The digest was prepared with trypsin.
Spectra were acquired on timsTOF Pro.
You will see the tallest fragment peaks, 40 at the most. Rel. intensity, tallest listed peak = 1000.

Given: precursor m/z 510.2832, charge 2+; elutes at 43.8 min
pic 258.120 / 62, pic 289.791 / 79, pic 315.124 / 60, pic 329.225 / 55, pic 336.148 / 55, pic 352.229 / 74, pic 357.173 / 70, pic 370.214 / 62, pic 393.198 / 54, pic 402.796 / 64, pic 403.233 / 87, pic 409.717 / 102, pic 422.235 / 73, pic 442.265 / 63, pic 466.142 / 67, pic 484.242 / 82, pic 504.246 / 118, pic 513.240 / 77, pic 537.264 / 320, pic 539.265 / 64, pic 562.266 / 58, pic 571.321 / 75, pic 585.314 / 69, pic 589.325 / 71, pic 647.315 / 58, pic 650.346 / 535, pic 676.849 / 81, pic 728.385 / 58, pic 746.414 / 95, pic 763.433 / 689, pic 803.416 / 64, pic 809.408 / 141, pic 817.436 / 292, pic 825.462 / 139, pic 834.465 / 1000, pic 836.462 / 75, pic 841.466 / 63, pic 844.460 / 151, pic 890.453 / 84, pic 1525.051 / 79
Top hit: GQAILDQFK, 0.99
Mods: none
Formula: C46H74N12O14
Mass error: +7.0 ppm
Cleavages seen: 5 of 8
Observed mass: 1018.552 Da
Annotation:
357.173 LDQ internal
370.214 b4
422.235 y3
504.246 LDQF internal
537.264 y4
650.346 y5
746.414 y6-NH3
763.433 y6
817.436 y7-NH3
834.465 y7